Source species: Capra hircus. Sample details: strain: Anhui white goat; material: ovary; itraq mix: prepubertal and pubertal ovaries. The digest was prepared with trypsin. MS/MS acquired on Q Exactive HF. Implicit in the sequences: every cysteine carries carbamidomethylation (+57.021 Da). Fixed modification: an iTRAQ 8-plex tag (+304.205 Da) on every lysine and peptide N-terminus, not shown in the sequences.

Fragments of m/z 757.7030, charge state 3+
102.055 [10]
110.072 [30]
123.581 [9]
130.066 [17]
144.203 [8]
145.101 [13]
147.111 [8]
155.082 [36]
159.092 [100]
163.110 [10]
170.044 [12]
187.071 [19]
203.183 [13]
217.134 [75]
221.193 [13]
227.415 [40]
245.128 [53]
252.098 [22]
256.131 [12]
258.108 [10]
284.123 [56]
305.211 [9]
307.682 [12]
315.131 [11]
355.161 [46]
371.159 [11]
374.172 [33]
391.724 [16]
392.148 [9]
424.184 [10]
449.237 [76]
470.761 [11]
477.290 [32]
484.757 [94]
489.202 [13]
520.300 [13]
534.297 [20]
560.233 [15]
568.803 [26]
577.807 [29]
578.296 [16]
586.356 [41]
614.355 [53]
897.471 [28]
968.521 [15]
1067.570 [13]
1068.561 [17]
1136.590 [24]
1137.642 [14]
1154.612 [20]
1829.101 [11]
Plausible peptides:
1. TAHPADAVSPGEAWPFENA [90%]
Mods: only the fixed ones | Mass error: -1.7 ppm | Backbone bonds with an ion: 7 of 18 | Neutral mass: 2270.087 Da | Stretches of unproven order: T1-A2, P4-A5, P10-A19
Fragment annotation: 102.055 immonium E; 110.072 immonium H; 155.082 internal PG; 159.092 immonium W; 187.071 y(2)-NH3; 217.134 internal PF-CO; 245.128 internal PF; 258.108 internal ADA; 284.123 internal PAD; 305.211 whole tag; 307.682 b(3)²⁺; 315.131 y(3)-H2O; 355.161 internal PADA; 374.172 internal PFE; 391.724 b(5)²⁺; 449.237 b(6)²⁺; 477.290 b(2); 484.757 b(7)²⁺; 534.297 b(8)²⁺; 560.233 y(5)-NH3; 568.803 b(9)-H2O²⁺; 577.807 b(9)²⁺; 586.356 a(3); 614.355 b(3); 897.471 b(6); 968.521 b(7); 1067.570 b(8); 1136.590 b(9)-H2O; 1154.612 b(9)